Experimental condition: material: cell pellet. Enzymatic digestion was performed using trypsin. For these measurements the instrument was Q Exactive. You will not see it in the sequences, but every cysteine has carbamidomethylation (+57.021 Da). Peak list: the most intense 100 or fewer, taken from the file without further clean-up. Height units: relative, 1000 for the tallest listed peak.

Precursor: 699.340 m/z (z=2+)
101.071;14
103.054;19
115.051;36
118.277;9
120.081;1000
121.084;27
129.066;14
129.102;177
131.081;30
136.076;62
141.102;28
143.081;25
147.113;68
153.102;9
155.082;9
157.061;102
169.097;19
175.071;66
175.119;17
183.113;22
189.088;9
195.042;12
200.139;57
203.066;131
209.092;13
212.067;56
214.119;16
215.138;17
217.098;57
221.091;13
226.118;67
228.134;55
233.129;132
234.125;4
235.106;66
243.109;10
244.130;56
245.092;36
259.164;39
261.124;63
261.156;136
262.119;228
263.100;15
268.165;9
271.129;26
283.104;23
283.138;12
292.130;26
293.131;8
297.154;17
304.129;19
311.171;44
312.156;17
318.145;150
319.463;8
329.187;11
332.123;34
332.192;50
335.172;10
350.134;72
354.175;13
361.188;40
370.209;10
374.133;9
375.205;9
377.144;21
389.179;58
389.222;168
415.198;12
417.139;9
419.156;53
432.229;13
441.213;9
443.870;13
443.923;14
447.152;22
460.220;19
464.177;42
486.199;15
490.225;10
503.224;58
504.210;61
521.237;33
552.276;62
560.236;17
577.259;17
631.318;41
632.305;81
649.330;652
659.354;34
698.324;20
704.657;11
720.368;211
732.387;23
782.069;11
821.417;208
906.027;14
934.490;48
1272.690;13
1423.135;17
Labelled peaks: 120.081 Imm-F, 649.330 y6, 262.119 int FN, 720.368 y7, 821.417 y8, 129.102 y1-H2O, 318.145 int PYG, 261.156 y2, 233.129 int PY-CO, 203.066 b2, 632.305 y6-NH3, 350.134 b3, 147.113 y1, 175.071 a2, 235.106 int DF-CO, 261.124 int PY, 136.076 Imm-Y, 552.276 y5, 503.224 int PYGAN, 389.179 int APYG, 200.139 int NL-CO, 244.130 y2-NH3, 228.134 int NL, 332.192 y3, 934.490 y9, 464.177 b4, 332.123 b3-H2O, 141.102 int AP-CO, 121.084 Imm-F isotope, 292.130 int YGA, 447.152 b4-NH3, 377.144 int DFN, 169.097 int AP, 215.138 int LT, 560.236 b5-NH3, 577.259 b5, 263.100 int DF, 101.071 int GA-CO, 129.066 int GA, 221.091 int YG, 243.109 int GAN, 375.205 int FNL, 293.131 int YGA isotope, 234.125 int FN-CO
Matches:
  SDFNLTAPYGANK	99%
Mods: none
Theoretical neutral mass: 1396.6623 Da
Backbone bonds with an ion: 10 of 12
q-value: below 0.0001
From protein: Large ribosomal subunit protein uL15 (rplO, A0A0B7GXM8)
Stretches of unproven order: S1-D2, Y9-G10